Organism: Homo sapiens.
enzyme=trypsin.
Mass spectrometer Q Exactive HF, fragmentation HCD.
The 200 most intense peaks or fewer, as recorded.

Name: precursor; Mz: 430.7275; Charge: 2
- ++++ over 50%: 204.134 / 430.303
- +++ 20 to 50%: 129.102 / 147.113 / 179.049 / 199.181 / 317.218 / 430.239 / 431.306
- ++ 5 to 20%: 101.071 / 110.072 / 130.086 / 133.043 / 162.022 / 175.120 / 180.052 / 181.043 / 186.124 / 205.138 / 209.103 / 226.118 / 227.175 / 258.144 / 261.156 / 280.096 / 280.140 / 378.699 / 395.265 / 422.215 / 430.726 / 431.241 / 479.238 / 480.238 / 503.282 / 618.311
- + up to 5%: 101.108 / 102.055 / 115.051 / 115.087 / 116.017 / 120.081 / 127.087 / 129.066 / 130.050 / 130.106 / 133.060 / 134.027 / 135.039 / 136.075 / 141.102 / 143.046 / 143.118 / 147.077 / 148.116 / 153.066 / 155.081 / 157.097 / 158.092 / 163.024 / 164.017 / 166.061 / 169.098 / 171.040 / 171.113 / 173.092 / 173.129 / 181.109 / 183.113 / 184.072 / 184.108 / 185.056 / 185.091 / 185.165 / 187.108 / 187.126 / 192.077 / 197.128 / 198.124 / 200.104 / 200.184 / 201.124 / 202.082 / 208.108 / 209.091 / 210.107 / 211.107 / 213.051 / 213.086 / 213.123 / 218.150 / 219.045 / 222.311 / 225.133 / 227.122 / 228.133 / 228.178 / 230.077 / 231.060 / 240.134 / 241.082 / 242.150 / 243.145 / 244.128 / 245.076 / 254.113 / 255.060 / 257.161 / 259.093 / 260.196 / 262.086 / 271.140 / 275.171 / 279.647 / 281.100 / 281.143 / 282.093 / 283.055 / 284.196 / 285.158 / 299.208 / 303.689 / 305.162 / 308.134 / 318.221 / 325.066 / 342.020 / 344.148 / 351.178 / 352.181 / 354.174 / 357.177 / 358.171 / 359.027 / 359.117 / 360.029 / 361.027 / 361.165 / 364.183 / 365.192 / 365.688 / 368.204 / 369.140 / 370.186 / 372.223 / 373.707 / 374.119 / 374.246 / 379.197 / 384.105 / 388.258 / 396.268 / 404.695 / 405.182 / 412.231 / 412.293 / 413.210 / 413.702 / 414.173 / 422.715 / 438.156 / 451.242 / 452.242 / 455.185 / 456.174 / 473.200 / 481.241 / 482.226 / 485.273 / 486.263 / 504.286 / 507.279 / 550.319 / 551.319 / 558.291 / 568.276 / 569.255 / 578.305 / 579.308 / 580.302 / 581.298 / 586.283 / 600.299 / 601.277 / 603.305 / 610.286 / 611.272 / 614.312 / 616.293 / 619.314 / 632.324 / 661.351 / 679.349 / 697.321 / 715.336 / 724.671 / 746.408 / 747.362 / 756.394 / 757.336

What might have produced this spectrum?
#1 QATGEVAGK: 99%

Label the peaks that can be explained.
101.071 [a1]; 101.108 [imm. K]; 102.055 [imm. E]; 129.102 [y1-H2O]; 130.086 [y1-NH3]; 130.106 [y1-H2O 13C]; 147.113 [y1]; 148.116 [y1 13C]; 186.124 [y2-H2O]; 187.108 [y2-NH3]; 187.126 [y2-H2O 13C]; 200.104 [b2]; 204.134 [y2]; 205.138 [y2 13C]; 228.133 [int VAG]; 257.161 [y3-H2O]; 258.144 [y3-NH3]; 275.171 [y3]; 357.177 [int GEVA]; 358.171 [b4]; 422.215 [precursor-NH3++]; 422.715 [precursor-NH3++ 13C]; 430.726 [precursor++]; 485.273 [y5-H2O]; 503.282 [y5]; 504.286 [y5 13C]; 558.291 [a6]; 568.276 [b6-H2O]; 569.255 [b6-NH3]; 586.283 [b6]; 661.351 [y7]; 697.321 [b8-NH3]

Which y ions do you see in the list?
y1, y2, y3, y5 and y7.

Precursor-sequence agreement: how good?
The m/z calculates to 430.7272, so the error is +0.6 ppm.

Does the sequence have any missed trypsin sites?
No missed sites.

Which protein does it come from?
FERM and PDZ domain-containing protein 3 (FRMPD3, Q5JV73), residues 1076 to 1084.